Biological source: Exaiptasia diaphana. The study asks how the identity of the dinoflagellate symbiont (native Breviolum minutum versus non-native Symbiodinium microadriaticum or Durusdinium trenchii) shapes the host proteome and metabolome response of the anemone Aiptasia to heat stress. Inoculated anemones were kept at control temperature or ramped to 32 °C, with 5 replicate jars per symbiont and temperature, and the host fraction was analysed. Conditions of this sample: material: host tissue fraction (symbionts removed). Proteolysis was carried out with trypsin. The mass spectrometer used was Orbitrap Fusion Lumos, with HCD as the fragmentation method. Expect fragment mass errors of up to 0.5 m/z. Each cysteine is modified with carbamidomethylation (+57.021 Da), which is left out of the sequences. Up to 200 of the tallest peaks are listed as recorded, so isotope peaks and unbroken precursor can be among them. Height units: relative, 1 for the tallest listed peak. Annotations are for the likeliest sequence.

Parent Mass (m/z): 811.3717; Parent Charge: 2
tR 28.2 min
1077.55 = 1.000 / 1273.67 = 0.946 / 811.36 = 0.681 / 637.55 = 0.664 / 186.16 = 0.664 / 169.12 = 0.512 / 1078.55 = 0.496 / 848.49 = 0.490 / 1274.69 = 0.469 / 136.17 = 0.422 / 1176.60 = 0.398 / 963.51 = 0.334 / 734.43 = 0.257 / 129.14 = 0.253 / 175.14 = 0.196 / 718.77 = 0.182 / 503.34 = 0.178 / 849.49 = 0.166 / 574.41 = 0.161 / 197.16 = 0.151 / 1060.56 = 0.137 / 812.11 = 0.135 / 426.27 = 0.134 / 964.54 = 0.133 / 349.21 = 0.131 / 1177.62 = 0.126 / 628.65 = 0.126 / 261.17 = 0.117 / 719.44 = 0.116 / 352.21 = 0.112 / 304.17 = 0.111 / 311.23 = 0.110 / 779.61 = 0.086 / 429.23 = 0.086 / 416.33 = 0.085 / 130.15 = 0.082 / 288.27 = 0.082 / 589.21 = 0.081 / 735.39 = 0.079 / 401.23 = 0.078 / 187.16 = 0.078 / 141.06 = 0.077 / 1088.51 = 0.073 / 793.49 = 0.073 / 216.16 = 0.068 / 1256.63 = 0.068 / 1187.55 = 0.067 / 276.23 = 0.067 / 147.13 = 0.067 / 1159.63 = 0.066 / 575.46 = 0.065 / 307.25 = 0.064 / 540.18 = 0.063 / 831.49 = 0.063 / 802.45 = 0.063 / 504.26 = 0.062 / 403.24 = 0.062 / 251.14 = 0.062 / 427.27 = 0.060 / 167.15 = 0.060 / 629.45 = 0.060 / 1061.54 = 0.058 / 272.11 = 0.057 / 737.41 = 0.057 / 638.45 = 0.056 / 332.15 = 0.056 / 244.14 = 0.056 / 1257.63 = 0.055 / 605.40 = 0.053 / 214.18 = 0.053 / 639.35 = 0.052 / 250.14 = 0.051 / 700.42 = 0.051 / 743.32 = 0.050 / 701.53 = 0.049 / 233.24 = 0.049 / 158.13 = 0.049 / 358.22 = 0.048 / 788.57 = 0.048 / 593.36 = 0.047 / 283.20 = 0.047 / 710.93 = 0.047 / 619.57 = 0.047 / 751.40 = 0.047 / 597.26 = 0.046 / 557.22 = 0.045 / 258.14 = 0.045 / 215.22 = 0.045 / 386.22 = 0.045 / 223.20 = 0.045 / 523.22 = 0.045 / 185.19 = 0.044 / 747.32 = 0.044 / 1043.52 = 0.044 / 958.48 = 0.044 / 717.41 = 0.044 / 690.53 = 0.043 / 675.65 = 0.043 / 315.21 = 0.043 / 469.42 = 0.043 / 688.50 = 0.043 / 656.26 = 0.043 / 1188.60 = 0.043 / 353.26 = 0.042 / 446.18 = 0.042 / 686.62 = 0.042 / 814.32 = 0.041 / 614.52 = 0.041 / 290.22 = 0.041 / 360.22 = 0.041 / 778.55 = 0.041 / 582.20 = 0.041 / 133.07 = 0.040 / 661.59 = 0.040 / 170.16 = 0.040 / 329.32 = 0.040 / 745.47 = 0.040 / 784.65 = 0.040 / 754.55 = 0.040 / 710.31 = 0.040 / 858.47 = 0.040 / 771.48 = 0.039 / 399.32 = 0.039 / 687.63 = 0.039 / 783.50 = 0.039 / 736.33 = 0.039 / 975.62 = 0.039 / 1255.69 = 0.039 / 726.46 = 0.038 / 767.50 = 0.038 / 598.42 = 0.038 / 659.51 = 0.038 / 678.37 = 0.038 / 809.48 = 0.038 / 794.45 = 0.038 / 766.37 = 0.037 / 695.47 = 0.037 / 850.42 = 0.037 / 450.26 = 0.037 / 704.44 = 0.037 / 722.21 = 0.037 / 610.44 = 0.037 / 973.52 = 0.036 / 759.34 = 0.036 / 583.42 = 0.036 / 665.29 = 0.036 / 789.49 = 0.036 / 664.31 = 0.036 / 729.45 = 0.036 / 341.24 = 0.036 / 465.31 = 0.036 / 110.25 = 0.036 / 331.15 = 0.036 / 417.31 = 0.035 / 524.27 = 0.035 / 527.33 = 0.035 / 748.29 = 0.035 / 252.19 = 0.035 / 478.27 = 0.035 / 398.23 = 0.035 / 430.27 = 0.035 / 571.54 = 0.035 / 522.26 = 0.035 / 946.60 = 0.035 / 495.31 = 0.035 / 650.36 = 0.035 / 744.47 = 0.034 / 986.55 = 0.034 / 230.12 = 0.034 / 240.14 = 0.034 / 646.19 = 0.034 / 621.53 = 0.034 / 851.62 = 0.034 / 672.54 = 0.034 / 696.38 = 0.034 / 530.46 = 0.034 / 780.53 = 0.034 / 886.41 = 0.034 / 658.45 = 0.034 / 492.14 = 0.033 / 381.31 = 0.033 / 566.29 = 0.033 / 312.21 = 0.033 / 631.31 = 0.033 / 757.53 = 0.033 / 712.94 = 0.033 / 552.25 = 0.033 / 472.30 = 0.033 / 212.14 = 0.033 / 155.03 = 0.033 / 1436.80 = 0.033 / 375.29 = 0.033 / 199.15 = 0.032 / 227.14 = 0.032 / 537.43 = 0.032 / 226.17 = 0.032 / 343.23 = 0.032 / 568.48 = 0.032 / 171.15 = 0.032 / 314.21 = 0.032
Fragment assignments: y1 +R = 175.14, y2 +L = 288.27, y3 +Q = 416.33, y4 +S = 503.34, y5 +A = 574.41, y6 +C = 734.43, y7 +N = 848.49, y8 +D = 963.51, y9 +N = 1077.55, y10 +V = 1176.60, y10(2+) = 589.21, y11 +P = 1273.67, y11(2+) = 637.55, y12 +Y = 1436.80, y12(2+) = 718.77, b2 +AN = 186.16, b3 +Y = 349.21, b4 +P = 446.18, y3-NH3 = 399.32, y6-NH3 = 717.41, y7-NH3 = 831.49, y9-NH3 = 1060.56, y10-NH3 = 1159.63, y11-H2O = 1255.69, y11-NH3 = 1256.63, b2-NH3 = 169.12, b3-NH3 = 332.15, b4-NH3 = 429.23, b5-H2O = 527.33, imm. Y = 136.17, y4 M+1 = 504.26, y5 M+1 = 575.46, y6 M+1 = 735.39, y7 M+1 = 849.49, y8 M+1 = 964.54, y9-NH3 M+1 = 1061.54, y9 M+1 = 1078.55, y10 M+1 = 1177.62, y11-NH3 M+1 = 1257.63, y11 M+1 = 1274.69
Match: ANYPVNDNCASQLR
Confidence: high, 99%
Formula: C66H104N22O24S
Theoretical neutral mass: 1620.7315 Da
Matched intensity: 52%
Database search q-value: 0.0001
Precursor neutral mass: 1620.729 Da
Residues whose order the peaks leave open: A1-N2